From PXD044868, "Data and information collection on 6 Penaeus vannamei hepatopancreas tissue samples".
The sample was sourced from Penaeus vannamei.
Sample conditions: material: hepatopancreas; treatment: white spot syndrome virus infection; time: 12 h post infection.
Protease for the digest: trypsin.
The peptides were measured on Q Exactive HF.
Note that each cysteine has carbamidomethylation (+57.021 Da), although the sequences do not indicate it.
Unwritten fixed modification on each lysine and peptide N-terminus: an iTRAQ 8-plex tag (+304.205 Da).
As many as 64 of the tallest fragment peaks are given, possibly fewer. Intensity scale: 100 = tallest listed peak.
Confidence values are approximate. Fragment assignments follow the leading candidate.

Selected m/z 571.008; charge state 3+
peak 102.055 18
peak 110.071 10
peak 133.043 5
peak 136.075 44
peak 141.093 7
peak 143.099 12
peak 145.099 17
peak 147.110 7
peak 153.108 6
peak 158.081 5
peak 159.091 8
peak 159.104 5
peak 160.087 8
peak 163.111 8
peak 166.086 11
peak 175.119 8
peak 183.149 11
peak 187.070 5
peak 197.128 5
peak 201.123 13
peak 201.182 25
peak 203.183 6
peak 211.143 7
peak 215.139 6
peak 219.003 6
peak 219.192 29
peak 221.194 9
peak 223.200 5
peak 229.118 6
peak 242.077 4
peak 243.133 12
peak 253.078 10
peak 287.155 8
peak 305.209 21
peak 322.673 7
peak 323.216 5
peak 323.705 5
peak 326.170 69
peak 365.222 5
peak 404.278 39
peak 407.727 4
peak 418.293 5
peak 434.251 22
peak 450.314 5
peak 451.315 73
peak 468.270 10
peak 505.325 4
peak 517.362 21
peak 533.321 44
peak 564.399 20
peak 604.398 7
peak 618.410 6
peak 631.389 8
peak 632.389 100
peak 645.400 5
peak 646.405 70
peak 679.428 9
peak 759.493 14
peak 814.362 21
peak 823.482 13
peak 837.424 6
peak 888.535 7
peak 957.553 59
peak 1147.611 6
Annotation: 451.315 = y1 +K, 564.399 = y2 +L, 679.428 = y3 +D, 823.482 = y5 +GS, 404.278 = b1 +V, 517.362 = b2 +L, 646.405 = b3 +E, 759.493 = b4 +I, 888.535 = b5 +E, 1147.611 = b8 +GSD, 618.410 = a3, 102.055 = Imm-E, 305.209 = tag ion
Likeliest peptide: VLEIEGSDLK (confidence 99%)
Formula: C62[13C]14H131N17[15N]2O24
Theoretical neutral mass: 1710.0025 Da
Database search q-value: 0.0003
Taxon: Penaeus vannamei
Observed mass: 1710.002 Da
Order taken from the database: G6-S7